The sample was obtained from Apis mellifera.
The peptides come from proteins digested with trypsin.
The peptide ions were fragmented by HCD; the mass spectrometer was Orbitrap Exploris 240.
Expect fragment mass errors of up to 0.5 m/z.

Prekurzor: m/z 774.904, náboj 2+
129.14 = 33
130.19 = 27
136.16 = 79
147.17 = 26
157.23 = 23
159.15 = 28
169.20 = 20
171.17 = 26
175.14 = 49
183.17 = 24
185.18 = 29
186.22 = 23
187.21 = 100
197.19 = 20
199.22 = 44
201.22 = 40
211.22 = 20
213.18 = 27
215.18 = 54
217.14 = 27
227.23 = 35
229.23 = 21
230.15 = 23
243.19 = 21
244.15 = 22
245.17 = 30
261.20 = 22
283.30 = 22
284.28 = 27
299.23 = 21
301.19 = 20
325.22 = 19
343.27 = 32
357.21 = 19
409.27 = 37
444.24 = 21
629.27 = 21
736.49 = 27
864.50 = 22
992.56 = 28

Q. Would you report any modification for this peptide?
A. No.

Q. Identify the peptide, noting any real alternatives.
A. {"TLNDIQQIVDYAR": "high"}

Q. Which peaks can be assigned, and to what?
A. 175.14 y1; 409.27 y3; 736.49 y6; 864.50 y7; 992.56 y8; 215.18 b2; 444.24 b4; 157.23 y1-H2O; 229.23 y2-NH3; 197.19 b2-H2O; 187.21 a2; 301.19 a3; 136.16 imm. Y

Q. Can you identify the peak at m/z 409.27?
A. The peak at m/z 409.27 comes from y3, that is, the last 3 residues (YAR), charge 1+.

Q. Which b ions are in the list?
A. b2 and b4.

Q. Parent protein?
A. Beta-hexosaminidase (LOC726818, A0A7M7GQ31), residues 280 to 292.